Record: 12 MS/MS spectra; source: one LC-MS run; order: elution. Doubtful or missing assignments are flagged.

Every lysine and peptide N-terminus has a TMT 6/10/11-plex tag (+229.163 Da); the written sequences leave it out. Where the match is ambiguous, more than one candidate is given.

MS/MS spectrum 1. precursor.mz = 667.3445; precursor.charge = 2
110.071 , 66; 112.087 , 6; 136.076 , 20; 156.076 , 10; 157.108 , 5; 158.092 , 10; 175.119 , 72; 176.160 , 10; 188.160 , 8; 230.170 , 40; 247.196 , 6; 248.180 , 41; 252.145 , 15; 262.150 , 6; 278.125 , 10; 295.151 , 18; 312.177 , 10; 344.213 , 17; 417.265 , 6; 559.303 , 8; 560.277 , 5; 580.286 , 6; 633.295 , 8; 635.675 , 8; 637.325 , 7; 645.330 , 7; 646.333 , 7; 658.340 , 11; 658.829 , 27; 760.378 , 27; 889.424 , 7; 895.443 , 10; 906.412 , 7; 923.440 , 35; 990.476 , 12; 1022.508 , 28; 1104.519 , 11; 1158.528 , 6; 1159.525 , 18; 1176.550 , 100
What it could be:
  NTNSNYVHR, high, 99%
Precursor mass error: +0.5 ppm | Cleavages seen: 8 of 8 | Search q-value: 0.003 | Measured neutral mass: 1332.674 Da
Matched peaks: 175.119 is y1; 312.177 is y2; 889.424 is y7; 990.476 is y8; 344.213 is b1; 559.303 is b3; 646.333 is b4; 760.378 is b5; 923.440 is b6; 1022.508 is b7; 580.286 is b8^2; 157.108 is y1-18; 158.092 is y1-17; 295.151 is y2-17; 906.412 is b6-17; 417.265 is a2; 895.443 is a6; 658.340 is p-18^2; 658.829 is p-17^2; 110.071 is imm H; 112.087 is imm R-17; 136.076 is imm Y; 230.170 is intact tag

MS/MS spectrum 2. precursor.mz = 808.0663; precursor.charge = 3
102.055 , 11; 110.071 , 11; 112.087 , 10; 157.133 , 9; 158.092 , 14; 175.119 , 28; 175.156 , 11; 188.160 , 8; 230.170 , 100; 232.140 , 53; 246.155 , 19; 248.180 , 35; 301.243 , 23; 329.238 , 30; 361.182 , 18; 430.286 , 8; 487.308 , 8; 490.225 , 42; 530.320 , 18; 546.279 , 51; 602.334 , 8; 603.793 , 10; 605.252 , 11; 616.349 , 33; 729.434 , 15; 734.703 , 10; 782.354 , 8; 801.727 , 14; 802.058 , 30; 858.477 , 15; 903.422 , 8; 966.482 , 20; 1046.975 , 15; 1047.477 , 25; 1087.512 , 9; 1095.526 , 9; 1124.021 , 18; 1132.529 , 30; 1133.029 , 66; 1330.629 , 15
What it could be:
  VTGEIENNEDKEDEEGR isolated at M+1, high, 99%
Cleavages seen: 13 of 16 | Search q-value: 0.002 | Species: Plasmodium falciparum | Measured neutral mass: 2421.177 Da (M+1 peak)
Matched peaks: 175.119 is y1; 232.140 is y2; 361.182 is y3; 490.225 is y4; 605.252 is y5; 546.279 is y7^2; 603.793 is y8^2; 782.354 is y11^2; 903.422 is y13^2; 1046.975 is y16^2; 329.238 is b1; 430.286 is b2; 487.308 is b3; 616.349 is b4; 729.434 is b5; 858.477 is b6; 1330.629 is b10; 966.482 is b13^2; 1095.526 is b15^2; 158.092 is y1-17; 301.243 is a1; 801.727 is p-18^3; 802.058 is p-17^3; 602.334 is internal EDK; 102.055 is imm E; 112.087 is imm R-17; 230.170 is intact tag; 1047.477 is y16^2 13C

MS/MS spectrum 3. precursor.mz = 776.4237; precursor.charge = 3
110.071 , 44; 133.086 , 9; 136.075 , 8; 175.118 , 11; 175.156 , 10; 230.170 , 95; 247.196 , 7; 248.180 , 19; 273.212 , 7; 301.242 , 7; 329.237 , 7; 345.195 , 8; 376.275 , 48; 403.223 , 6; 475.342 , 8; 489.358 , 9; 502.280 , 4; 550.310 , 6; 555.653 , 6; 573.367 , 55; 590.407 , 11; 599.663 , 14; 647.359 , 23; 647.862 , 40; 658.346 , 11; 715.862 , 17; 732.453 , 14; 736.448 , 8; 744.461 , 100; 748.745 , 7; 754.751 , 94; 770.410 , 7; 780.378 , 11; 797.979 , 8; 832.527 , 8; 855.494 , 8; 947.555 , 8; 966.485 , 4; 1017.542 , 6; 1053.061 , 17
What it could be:
  DANM[Oxidation]KETN[Deamidated]DEITIK isolated at M+1, very low, 35%
  DANM[Oxidation]KETNDEITIK isolated at M+2, very low, 20%
  DAN[Deamidated]M[Oxidation]KETNDEITIK isolated at M+1, very low, 20%
Measured neutral mass: 2326.249 Da (M+1 peak)
Matched peaks for the first candidate: 376.275 is y1; 489.358 is y2; 590.407 is y3; 832.527 is y5; 947.555 is y6; 599.663 is y11^3; 345.195 is b1; 1017.542 is b5-17; 502.280 is a3; 754.751 is p-64^3; 770.410 is p-17^3; 230.170 is intact tag

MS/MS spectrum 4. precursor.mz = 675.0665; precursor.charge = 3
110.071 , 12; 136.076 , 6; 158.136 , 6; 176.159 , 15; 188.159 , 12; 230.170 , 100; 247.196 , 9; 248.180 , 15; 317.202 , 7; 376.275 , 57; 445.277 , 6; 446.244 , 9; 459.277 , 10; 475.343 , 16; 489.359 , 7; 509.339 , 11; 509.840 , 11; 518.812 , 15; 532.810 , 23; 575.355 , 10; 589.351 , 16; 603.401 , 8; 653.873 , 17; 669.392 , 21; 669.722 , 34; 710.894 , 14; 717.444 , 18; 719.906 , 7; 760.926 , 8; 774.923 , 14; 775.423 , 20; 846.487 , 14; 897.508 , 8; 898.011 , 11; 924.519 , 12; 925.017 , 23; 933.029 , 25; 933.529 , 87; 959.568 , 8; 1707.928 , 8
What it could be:
  SENKFLENQVK, high, 99%
Precursor mass error: +2.9 ppm | Cleavages seen: 9 of 10 | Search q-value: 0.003 | Measured neutral mass: 2022.178 Da
Matched peaks: 376.275 is y1; 475.343 is y2; 603.401 is y3; 717.444 is y4; 846.487 is y5; 959.568 is y6; 317.202 is b1; 446.244 is b2; 459.277 is b4^2; 532.810 is b5^2; 589.351 is b6^2; 653.873 is b7^2; 710.894 is b8^2; 774.923 is b9^2; 669.392 is p-17^3; 230.170 is intact tag; 669.722 is p-17^3 13C; 775.423 is b9^2 13C

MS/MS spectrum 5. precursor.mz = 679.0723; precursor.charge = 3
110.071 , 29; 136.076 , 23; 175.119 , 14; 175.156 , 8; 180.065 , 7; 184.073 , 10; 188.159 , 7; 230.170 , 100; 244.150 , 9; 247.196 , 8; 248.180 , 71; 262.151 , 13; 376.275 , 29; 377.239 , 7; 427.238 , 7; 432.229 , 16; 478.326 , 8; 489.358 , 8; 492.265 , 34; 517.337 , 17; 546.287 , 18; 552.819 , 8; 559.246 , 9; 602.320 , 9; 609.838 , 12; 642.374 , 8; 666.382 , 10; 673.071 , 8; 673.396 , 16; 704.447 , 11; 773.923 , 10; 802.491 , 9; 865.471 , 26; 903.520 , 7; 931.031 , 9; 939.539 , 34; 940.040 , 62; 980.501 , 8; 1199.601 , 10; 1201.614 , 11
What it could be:
  SDVSKENISQLK, high, 99%
Precursor mass error: +1.0 ppm | Cleavages seen: 6 of 11 | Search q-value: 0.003 | Species: Plasmodium falciparum | Measured neutral mass: 2034.195 Da
Matched peaks: 376.275 is y1; 489.358 is y2; 704.447 is y4; 802.491 is y10^2; 432.229 is b2; 552.819 is b6^2; 609.838 is b7^2; 666.382 is b8^2; 773.923 is b10^2; 673.071 is p-18^3; 673.396 is p-17^3; 230.170 is intact tag

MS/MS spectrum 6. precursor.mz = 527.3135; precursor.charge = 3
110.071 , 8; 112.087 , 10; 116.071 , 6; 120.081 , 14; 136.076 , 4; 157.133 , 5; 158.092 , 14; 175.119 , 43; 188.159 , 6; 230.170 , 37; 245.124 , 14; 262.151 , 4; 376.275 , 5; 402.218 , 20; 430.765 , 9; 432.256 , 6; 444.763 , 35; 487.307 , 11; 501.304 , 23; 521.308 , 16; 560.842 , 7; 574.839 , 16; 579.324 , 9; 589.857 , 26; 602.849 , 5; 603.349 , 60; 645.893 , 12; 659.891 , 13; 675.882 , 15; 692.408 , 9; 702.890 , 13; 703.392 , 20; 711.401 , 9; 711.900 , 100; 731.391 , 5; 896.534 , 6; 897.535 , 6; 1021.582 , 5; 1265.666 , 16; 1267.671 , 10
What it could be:
  GDKEIFGISR, high, 99%
Precursor mass error: +3.2 ppm | Cleavages seen: 7 of 9 | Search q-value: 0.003 | Species: Escherichia coli | Measured neutral mass: 1578.919 Da
Matched peaks: 175.119 is y1; 262.151 is y2; 432.256 is y4; 579.324 is y5; 692.408 is y6; 589.857 is y8^2; 402.218 is b2; 444.763 is b4^2; 501.304 is b5^2; 574.839 is b6^2; 603.349 is b7^2; 659.891 is b8^2; 158.092 is y1-17; 245.124 is y2-17; 521.308 is p-18^3; 487.307 is internal KE; 112.087 is imm R-17; 120.081 is imm F; 230.170 is intact tag

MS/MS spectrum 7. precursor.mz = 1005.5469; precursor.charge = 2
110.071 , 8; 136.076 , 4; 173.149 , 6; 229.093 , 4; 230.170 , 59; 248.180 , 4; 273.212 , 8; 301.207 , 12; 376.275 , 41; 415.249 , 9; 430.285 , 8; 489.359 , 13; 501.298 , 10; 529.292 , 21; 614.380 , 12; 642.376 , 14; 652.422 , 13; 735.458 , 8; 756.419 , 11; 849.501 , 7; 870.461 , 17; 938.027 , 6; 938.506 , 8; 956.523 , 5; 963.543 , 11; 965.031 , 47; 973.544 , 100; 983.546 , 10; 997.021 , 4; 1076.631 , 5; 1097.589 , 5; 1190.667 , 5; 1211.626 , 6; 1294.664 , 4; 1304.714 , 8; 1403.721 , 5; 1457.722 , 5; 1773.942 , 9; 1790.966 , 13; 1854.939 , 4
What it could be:
  ANNINNLNNM[Oxidation]YLK, high, 99%
Precursor mass error: +1.1 ppm | Cleavages seen: 12 of 12 | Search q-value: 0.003 | Species: Plasmodium falciparum | Measured neutral mass: 2009.079 Da
Matched peaks: 376.275 is y1; 489.359 is y2; 652.422 is y3; 301.207 is b1; 415.249 is b2; 529.292 is b3; 642.376 is b4; 756.419 is b5; 870.461 is b6; 983.546 is b7; 1097.589 is b8; 1211.626 is b9; 735.458 is y4-64; 849.501 is y5-64; 963.543 is y6-64; 1076.631 is y7-64; 1190.667 is y8-64; 1304.714 is y9-64; 1294.664 is b10-64; 1457.722 is b11-64; 273.212 is a1; 501.298 is a3; 614.380 is a4; 973.544 is p-64^2; 997.021 is p-17^2; 136.076 is imm Y; 230.170 is intact tag

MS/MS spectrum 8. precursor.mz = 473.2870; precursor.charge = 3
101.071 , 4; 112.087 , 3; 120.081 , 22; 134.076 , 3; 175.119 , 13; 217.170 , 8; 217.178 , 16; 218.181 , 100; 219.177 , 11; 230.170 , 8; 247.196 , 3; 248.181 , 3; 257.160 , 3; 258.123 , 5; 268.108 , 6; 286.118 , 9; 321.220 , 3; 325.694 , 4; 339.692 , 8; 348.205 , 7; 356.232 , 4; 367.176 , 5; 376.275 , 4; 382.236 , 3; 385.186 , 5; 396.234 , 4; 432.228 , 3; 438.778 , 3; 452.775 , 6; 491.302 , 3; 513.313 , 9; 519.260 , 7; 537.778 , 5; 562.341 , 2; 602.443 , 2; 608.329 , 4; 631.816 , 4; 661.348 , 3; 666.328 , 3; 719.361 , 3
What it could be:
  RYELIPLQR isolated at M+1, very low, 30%
Measured neutral mass: 1416.839 Da (M+1 peak)
Matched peaks: 175.119 is y1; 513.313 is y4; 257.160 is y4^2; 339.692 is b3^2; 396.234 is b4^2; 452.775 is b5^2; 661.348 is b3-17; 101.071 is imm Q; 112.087 is imm R-17; 230.170 is intact tag

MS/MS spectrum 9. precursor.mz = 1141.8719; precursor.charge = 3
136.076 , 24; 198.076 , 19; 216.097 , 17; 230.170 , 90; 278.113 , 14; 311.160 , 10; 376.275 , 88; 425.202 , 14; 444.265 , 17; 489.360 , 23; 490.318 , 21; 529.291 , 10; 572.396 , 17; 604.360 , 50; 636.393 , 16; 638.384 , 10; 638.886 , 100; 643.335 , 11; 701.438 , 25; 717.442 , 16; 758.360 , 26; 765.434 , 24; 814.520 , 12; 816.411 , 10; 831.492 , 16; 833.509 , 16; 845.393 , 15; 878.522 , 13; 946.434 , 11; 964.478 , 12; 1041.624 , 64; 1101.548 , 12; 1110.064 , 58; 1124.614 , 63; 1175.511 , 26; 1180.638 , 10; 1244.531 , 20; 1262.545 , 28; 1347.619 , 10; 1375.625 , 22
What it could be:
  GNQNDSTNDSIYNTSSNNSSNTLEM[Oxidation]LK isolated at M+1, low, 40%
  GNQNDSTNDSIYNTSSN[Deamidated]NSSNTLEM[Oxidation]LK, very low, 20%
  GNQNDSTNDSIYN[Deamidated]TSSNNSSNTLEM[Oxidation]LK, very low, 20%
  GNQNDSTNDSIYNTSSNN[Deamidated]SSNTLEM[Oxidation]LK, very low, 20%
Species: Plasmodium falciparum | Measured neutral mass: 3422.594 Da (M+1 peak)
Matched peaks for the first candidate: 376.275 is y1; 489.360 is y2; 636.393 is y3; 765.434 is y4; 878.522 is y5; 1180.638 is y8; 529.291 is b3; 643.335 is b4; 758.360 is b5; 845.393 is b6; 946.434 is b7; 1175.511 is b9; 1262.545 is b10; 1375.625 is b11; 572.396 is y3-64; 701.438 is y4-64; 814.520 is y5-64; 1244.531 is b10-18; 136.076 is imm Y; 230.170 is intact tag

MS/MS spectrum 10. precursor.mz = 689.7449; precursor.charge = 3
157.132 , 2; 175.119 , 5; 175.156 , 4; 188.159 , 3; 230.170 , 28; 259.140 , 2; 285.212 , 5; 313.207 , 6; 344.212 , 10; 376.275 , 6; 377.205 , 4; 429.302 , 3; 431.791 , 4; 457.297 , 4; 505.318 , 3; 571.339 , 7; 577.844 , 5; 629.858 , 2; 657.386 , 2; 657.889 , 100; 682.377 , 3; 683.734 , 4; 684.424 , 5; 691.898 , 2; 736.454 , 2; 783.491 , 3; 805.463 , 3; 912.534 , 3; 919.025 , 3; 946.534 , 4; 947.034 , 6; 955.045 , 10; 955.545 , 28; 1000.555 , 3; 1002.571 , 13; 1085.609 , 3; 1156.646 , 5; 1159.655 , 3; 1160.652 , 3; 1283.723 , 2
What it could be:
  NINLVEYEKEK isolated at M+1, high, 99%
Cleavages seen: 9 of 10 | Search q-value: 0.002 | Measured neutral mass: 2066.213 Da (M+1 peak)
Matched peaks: 376.275 is y1; 505.318 is y2; 431.791 is y3^2; 577.844 is y5^2; 1283.723 is y6; 691.898 is y7^2; 805.463 is y9^2; 344.212 is b1; 457.297 is b2; 571.339 is b3; 684.424 is b4; 783.491 is b5; 912.534 is b6; 429.302 is a2; 683.734 is p-17^3; 230.170 is intact tag

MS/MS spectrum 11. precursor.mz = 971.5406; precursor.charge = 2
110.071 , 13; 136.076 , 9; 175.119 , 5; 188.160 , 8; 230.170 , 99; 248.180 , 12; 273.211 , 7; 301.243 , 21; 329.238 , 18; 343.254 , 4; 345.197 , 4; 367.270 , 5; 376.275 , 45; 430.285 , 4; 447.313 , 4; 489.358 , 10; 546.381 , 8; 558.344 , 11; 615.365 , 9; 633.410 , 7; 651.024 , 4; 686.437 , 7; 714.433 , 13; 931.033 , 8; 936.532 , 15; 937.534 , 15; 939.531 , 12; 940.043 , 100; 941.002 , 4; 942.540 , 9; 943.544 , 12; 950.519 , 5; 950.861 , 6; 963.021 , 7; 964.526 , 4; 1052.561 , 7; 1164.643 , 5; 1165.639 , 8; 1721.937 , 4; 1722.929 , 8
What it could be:
  VTQGVIN[Deamidated]GM[Oxidation]YSGIK, fairly high, 90%
Precursor mass error: +1.0 ppm | Cleavages seen: 10 of 13 | Species: Plasmodium falciparum | Measured neutral mass: 1941.067 Da
Matched peaks: 376.275 is y1; 489.358 is y2; 546.381 is y3; 633.410 is y4; 329.238 is b1; 430.285 is b2; 558.344 is b3; 615.365 is b4; 714.433 is b5; 942.540 is b7; 936.532 is y7-64; 1164.643 is y9-64; 301.243 is a1; 686.437 is a5; 963.021 is p-17^2; 136.076 is imm Y; 230.170 is intact tag; 937.534 is y7-64 13C

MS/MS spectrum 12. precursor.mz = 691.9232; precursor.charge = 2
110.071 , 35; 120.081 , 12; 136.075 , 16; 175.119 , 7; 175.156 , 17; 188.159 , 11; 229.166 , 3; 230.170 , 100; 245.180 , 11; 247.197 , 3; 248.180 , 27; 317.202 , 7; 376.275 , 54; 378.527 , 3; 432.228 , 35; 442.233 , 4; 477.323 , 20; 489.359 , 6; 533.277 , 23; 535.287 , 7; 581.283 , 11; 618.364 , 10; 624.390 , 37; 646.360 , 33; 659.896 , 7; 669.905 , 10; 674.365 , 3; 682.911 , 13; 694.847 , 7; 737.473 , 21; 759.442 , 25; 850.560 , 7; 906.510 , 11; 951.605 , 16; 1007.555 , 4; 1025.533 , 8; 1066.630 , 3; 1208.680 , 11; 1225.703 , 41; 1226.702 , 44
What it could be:
  SDTIIFTK, high, 99%
Precursor mass error: +6.9 ppm | Cleavages seen: 7 of 7 | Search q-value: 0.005 | Species: Plasmodium falciparum | Measured neutral mass: 1381.832 Da
Matched peaks: 376.275 is y1; 477.323 is y2; 624.390 is y3; 737.473 is y4; 850.560 is y5; 951.605 is y6; 1066.630 is y7; 317.202 is b1; 432.228 is b2; 533.277 is b3; 646.360 is b4; 759.442 is b5; 906.510 is b6; 1007.555 is b7; 618.364 is a4; 682.911 is p-18^2; 120.081 is imm F; 230.170 is intact tag

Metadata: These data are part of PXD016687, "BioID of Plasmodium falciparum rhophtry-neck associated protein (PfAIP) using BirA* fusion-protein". The sample analysed here came from Plasmodium falciparum. The study characterises the rhoptry protein ARO and its interacting protein AIP in Plasmodium falciparum and their role in red blood cell invasion. Proximity biotinylation (DiQ-BioID) was used: parasites expressing PfAIP-2xFKBP-GFP and a mCherry-FRB-BirA* ligase were split into rapalog-treated and untreated cultures, biotinylated proteins were enriched and compared by TMT labelling. Schizont-stage infected erythrocytes purified, lysed; streptavidin pull-down of biotinylated proteins, on-bead trypsin digestion, TMT6plex labelling and pooling; nanoLC C18 (HSS T3), Q Exactive Plus, positive DDA. Sample conditions: material: schizont-infected erythrocytes; genotype: PfAIP-2xFKBP-GFP with mCherry-FRB-BirA* ligase; extract: streptavidin enrichment of biotinylated proteins; method: TMT labelling, nanoLC-MS/MS Q Exactive Plus, positive DDA; mixed samples: rapalog-treated and untreated. The proteins had been digested by trypsin.